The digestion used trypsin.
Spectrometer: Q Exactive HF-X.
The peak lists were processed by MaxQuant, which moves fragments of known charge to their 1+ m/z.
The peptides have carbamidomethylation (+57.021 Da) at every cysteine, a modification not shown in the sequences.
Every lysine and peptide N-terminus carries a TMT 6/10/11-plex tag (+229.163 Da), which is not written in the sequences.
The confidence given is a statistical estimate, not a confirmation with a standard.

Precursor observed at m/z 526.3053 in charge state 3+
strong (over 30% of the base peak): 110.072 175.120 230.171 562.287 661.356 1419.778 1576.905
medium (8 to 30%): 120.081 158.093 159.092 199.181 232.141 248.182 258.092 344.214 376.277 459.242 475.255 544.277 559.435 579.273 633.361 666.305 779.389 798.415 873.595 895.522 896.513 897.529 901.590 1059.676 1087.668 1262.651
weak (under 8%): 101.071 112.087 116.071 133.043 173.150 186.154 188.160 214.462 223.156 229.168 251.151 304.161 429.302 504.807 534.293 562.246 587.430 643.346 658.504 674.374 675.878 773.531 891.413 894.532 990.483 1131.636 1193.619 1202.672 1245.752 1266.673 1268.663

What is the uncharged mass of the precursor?
M = (m/z − 1.00728) × 3 = 1575.894 Da.

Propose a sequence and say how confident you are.
KVSQWWER
Chance of being right: 0.99
Competing matches: nothing close

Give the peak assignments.
101.071  immonium Q
112.087  immonium R-NH3
158.093  y1-NH3
159.092  immonium W
175.120  y1
230.171  whole tag
304.161  y2
559.435  a1
587.430  b1
658.504  a2
773.531  b3
873.595  a4
891.413  y6
901.590  b4
990.483  y7
1059.676  a5
1087.668  b5
1576.905  p

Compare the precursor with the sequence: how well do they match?
Calculated m/z: 526.3049; error: +0.8 ppm.

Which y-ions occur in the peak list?
y1, y2, y6 and y7.

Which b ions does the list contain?
b1, b3, b4 and b5.